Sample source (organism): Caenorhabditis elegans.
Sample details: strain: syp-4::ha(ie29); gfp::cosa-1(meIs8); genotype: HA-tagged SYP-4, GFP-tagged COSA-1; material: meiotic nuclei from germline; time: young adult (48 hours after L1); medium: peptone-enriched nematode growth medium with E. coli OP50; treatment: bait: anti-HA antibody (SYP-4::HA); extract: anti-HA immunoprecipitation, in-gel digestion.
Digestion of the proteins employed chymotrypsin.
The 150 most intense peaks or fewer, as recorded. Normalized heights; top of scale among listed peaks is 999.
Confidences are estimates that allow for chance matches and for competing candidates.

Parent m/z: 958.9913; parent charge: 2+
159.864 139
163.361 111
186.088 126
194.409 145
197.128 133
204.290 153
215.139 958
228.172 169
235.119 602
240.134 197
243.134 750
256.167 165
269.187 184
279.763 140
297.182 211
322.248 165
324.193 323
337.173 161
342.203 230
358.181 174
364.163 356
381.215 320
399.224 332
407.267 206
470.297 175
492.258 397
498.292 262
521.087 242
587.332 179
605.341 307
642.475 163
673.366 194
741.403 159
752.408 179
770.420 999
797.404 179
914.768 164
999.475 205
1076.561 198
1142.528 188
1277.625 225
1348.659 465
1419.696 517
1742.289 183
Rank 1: ELVGVAASDASFPHEKLF
Reliability: confident
Mods: none | Precursor error: +0.0 ppm | Protein: Acyl-CoA dehydrogenase family member 9, mitochondrial (acdh-13, H2KYN3) | Neutral mass: 1915.968 Da | Stretches of unproven order: E1-L2, S8-F12, H14-E15, K16-F18
Peak labels:
407.267,y3
673.366,y5
770.420,y6
1277.625,y11
1348.659,y12
1419.696,y13
243.134,b2
342.203,b3
399.224,b4
498.292,b5
752.408,y6-H2O
324.193,b3-H2O
381.215,b4-H2O
215.139,a2
470.297,a5
235.119,int. PH
256.167,int. VGV
364.163,int. PHE
492.258,int. PHEK
605.341,int. PHEKL